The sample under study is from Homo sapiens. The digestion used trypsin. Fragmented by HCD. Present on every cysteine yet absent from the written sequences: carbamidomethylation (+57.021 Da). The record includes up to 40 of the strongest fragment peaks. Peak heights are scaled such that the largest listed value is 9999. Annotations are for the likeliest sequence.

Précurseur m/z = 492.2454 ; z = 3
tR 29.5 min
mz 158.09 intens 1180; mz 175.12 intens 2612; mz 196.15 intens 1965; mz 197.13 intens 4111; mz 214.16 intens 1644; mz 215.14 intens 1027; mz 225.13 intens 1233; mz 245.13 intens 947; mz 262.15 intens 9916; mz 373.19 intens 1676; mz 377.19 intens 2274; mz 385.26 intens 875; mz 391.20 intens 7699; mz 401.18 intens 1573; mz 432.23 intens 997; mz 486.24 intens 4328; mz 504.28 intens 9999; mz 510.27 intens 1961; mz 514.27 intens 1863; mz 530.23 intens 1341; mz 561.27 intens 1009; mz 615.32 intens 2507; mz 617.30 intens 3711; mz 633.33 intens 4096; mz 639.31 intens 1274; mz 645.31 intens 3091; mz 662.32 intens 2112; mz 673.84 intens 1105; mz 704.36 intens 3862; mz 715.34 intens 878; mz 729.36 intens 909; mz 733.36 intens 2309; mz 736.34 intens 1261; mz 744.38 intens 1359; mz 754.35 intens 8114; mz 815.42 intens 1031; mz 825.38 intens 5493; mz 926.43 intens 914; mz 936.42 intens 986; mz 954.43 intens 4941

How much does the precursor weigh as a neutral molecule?
It is 1473.714 Da, since (m/z − 1.00728) × 3 gives that value.

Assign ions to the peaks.
175.12: y1 +R
262.15: y2 +S
391.20: y3 +E
504.28: y4 +L
633.33: y5 +E
704.36: y6 +A
617.30: y10^2
673.84: y11^2 +L
158.09: y1-NH3
245.13: y2-NH3
373.19: y3-H2O
615.32: y5-H2O
225.13: b2-NH3
510.27: b4-NH3
639.31: b5-NH3
754.35: b6-NH3
377.19: b6-H2O^2
825.38: b7-NH3
954.43: b8-NH3
214.16: a2
486.24: precursor-H2O^3
401.18: internal-REN(deam)
530.23: internal-EREN(deam)

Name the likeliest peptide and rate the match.
QLEREN(deam)AELESR, near certain, 98%

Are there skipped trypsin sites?
1 skipped, after R4.

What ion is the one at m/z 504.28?
The ion at m/z 504.28 is y4, corresponding to the last 4 residues (LESR), charge 1+.

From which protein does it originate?
Keratin, type I cuticular Ha6 (KRT36, O76013), residues 113 to 124.

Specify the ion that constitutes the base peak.
At m/z 504.28 the ion is y4, which denotes the last 4 residues (LESR), charge 1+.